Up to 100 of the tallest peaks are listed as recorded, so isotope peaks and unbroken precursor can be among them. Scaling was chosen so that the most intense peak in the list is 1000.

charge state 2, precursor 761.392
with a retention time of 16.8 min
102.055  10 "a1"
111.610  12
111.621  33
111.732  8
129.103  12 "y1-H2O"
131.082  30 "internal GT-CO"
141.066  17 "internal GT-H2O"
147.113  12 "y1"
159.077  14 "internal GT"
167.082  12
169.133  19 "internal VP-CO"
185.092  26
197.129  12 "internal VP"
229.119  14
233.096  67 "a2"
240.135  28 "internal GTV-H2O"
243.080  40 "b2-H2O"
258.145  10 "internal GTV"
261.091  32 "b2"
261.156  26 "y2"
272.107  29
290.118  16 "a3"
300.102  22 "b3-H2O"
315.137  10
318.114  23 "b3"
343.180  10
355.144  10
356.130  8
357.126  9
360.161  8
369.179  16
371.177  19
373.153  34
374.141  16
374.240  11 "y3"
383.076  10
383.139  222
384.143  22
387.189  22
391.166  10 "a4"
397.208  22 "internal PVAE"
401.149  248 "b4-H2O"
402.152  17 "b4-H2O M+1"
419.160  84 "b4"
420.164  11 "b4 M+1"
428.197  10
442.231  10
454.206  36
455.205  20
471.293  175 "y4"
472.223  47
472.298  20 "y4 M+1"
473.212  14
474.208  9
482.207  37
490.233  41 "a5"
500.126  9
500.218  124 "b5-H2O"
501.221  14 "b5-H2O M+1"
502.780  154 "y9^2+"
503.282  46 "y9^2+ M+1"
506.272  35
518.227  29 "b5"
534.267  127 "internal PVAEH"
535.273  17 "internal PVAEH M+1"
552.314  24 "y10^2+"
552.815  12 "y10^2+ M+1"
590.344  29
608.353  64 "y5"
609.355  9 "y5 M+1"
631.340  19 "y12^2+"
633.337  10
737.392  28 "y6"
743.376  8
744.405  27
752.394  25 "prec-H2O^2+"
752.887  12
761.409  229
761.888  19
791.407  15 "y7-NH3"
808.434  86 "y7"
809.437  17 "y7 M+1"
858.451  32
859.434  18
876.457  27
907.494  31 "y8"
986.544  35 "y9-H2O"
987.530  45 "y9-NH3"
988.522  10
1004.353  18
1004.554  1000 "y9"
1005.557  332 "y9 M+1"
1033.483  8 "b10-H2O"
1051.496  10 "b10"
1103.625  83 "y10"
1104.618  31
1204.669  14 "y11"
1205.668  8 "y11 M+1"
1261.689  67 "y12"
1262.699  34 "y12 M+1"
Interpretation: EMGTVPVAEHPLNK (almost certain)
Modifications: none
Elemental formula: C66H108N18O21S
Backbone bonds with an ion: 12 of 13
Source protein: Tetrahydromethanopterin S-methyltransferase subunit H (mtrH, Q6LWY7)
Neutral mass: 1520.769 Da
Order not shown by the fragments: E1-M2

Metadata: Species in the dataset: Nitratidesulfovibrio vulgaris str. Hildenborough and Methanococcus maripaludis S2. Sample details: treatment: monoculture; material: whole cells; medium: CCMA medium, anaerobic, 37 °C; time: stationary phase. The digestion used trypsin. Measured on Orbitrap Exploris 480 (HCD).